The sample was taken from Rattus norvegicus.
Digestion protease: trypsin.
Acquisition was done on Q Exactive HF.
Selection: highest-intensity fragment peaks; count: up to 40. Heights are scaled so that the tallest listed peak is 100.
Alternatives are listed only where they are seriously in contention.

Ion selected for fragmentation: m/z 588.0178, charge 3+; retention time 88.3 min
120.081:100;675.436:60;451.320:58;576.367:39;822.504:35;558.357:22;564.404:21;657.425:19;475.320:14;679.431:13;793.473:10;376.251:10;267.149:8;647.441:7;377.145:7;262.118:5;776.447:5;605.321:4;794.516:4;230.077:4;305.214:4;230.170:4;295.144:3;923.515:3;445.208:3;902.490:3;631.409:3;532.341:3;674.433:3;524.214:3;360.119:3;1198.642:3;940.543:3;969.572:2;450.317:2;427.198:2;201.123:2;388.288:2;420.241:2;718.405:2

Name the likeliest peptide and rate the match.
(+304.21)-AVTVFFNDIK(+304.21)
Match probability: 0.99

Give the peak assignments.
451.320 = y1; 564.404 = y2; 679.431 = y3; 793.473 = y4; 940.543 = y5; 376.251 = b1; 475.320 = b2; 576.367 = b3; 675.436 = b4; 822.504 = b5; 969.572 = b6; 1198.642 = b8; 776.447 = y4-NH3; 923.515 = y5-NH3; 558.357 = b3-H2O; 657.425 = b4-H2O; 647.441 = a4; 201.123 = internal-VT; 230.077 = internal-ND; 262.118 = internal-FN; 267.149 = internal-FF-CO; 295.144 = internal-FF; 377.145 = internal-FND; 524.214 = internal-FFND; 120.081 = immonium F; 305.214 = intact tag

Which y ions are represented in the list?
y1, y2, y3, y4 and y5.